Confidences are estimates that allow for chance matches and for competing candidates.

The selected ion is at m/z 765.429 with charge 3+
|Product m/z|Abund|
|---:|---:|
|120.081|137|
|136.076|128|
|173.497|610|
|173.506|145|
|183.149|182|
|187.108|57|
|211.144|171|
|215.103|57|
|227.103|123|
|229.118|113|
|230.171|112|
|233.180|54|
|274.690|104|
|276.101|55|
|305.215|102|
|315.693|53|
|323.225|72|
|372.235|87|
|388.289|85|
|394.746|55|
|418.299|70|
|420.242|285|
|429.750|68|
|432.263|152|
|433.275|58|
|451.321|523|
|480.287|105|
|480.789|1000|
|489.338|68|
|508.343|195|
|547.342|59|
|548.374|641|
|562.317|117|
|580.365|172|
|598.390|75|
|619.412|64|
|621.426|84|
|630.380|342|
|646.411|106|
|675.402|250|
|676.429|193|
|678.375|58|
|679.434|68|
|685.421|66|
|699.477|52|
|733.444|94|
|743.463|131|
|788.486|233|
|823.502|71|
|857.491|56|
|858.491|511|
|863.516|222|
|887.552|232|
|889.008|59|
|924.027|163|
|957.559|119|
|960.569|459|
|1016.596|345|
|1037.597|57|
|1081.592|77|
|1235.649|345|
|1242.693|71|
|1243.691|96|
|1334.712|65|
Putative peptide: (+304.21)-DPLLDVYDVPPSVEK(+304.21), probability 0.99
Mods: a TMTpro tag on the N-terminus and a TMTpro tag on K15
Molecular formula: C93[13C]14H170N18[15N]4O32
Theoretical neutral mass: 2293.2703 Da
Share of listed intensity explained: 48%
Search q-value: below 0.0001
Source protein: Breast cancer anti-estrogen resistance protein 1 (Bcar1, Q61140)
Protein positions: 285-299
What each peak is:
480.789 y6++
451.321 y1
858.491 b5
960.569 y6
1235.649 b8
630.380 b3
420.242 b1
863.516 y5
183.149 internal PL-CO
580.365 y2
211.144 internal PL
432.263 y5++
743.463 b4
136.076 immonium Y
957.559 b6
229.118 internal LD
305.215 cleaved tag
679.434 y3
1334.712 b9
187.108 internal SV
215.103 internal DV

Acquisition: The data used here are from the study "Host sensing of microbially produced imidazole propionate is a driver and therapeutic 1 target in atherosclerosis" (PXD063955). The sample under study is from Mus musculus. Peptides were generated by digestion with trypsin. Acquired on Orbitrap Fusion with HCD.